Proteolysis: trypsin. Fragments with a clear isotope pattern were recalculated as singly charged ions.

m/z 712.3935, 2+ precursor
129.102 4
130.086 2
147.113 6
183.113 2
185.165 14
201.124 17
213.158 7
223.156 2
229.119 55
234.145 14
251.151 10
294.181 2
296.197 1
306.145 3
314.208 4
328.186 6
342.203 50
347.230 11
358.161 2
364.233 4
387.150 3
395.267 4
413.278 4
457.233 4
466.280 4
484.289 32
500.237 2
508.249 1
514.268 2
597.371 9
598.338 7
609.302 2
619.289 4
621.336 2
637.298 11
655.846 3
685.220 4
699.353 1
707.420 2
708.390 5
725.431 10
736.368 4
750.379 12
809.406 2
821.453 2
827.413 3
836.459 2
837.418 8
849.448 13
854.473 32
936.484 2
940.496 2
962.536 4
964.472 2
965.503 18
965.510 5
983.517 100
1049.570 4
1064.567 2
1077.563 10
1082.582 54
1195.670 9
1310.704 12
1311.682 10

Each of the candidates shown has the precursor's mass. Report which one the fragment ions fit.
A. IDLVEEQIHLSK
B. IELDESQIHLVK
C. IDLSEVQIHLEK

The answer is A.

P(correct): 99%
Fragment ions: 129.102 (y1-H2O); 130.086 (y1-NH3); 147.113 (y1); 185.165 (internal-LV-CO); 201.124 (a2); 213.158 (internal-LV); 223.156 (internal-IH-CO); 229.119 (b2); 234.145 (y2); 251.151 (internal-IH); 314.208 (a3); 328.186 (internal-DLV); 342.203 (b3); 347.230 (y3); 358.161 (internal-VEE); 364.233 (internal-IHL); 387.150 (internal-EEQ); 457.233 (internal-DLVE); 466.280 (y4-H2O); 484.289 (y4); 500.237 (internal-EEQI); 508.249 (internal-EQIH); 597.371 (y5); 598.338 (y10++); 655.846 (y11++); 699.353 (b6); 707.420 (y6-H2O); 725.431 (y6); 809.406 (b7-H2O); 827.413 (b7); 836.459 (y7-H2O); 854.473 (y7); 940.496 (b8); 965.503 (y8-H2O); 983.517 (y8); 1049.570 (a9); 1064.567 (y9-H2O); 1077.563 (b9); 1082.582 (y9); 1195.670 (y10); 1310.704 (y11)